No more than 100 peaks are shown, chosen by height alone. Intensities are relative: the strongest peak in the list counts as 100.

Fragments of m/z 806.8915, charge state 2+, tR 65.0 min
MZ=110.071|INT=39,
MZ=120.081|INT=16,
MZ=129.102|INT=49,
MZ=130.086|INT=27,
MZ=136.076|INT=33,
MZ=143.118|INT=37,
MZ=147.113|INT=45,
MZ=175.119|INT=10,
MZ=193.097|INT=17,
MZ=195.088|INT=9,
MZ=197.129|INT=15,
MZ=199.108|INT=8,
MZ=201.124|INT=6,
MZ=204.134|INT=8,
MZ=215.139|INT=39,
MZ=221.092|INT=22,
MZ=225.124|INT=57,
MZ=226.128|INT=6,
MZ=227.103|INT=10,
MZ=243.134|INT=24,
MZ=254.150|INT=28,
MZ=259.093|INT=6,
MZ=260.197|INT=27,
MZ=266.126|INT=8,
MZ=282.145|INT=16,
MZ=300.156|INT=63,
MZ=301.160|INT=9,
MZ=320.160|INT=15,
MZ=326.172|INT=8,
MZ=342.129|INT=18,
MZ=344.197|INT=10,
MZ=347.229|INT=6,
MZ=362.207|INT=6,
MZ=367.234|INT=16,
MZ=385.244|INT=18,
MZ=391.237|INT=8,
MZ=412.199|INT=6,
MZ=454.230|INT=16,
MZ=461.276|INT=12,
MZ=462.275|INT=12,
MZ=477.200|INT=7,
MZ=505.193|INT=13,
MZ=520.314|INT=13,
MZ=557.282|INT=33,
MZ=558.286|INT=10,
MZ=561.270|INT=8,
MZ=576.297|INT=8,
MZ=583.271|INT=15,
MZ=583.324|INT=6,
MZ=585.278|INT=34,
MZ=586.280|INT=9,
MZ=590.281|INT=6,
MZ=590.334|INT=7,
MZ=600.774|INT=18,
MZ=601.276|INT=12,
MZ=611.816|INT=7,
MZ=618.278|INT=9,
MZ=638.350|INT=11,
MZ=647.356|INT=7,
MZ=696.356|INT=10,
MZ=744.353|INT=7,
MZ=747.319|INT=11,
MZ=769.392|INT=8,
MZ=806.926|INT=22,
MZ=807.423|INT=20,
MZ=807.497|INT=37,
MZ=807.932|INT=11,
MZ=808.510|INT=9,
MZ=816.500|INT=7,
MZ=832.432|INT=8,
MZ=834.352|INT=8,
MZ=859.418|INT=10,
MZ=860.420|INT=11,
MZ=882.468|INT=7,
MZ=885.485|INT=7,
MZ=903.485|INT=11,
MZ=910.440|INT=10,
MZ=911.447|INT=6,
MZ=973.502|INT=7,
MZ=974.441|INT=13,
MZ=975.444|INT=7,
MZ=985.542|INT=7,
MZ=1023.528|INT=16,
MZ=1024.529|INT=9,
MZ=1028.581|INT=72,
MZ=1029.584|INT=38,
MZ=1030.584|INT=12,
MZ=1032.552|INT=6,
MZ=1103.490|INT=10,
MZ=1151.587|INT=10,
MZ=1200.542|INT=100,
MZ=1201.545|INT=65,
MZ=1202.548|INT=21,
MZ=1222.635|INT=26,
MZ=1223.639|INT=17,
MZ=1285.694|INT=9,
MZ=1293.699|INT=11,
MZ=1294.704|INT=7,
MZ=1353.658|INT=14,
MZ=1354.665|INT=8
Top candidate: ELGIPEDYLESYGK [99%]
Modified residues: none; Theoretical neutral mass: 1611.7668 Da; Precursor mass error: +1.0 ppm; Bonds covered: 11 of 13; Protein match: Formate--tetrahydrofolate ligase (fhs, A0A857DEV4); Organism: Dehalobacter restrictus
Fragment assignments: y1-18 = 129.102 | y1-17 = 130.086 | immonium Y = 136.076 | y1 = 147.113 | y2 = 204.134 | a2 = 215.139 | b2-18 = 225.124 | b2-18 M+1 = 226.128 | b2 = 243.134 | b3-18 = 282.145 | b3 = 300.156 | b3 M+1 = 301.160 | PED internal = 342.129 | y4 = 454.230 | PEDY internal = 505.193 | y5 = 583.271 | y10(2+) = 600.774 | y10(2+) M+1 = 601.276 | PEDYL internal = 618.278 | y6 = 696.356 | PEDYLE internal = 747.319 | y7 = 859.418 | y7 M+1 = 860.420 | y8 = 974.441 | y8 M+1 = 975.444 | y9 = 1103.490 | y10 = 1200.542 | y10 M+1 = 1201.545 | y10 M+2 = 1202.548

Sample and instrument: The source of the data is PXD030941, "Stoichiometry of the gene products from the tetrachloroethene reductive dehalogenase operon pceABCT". Source organism: Dehalobacter restrictus. Proteins were digested with trypsin. Tandem mass spectra were obtained on Orbitrap Exploris 480 by means of HCD fragmentation.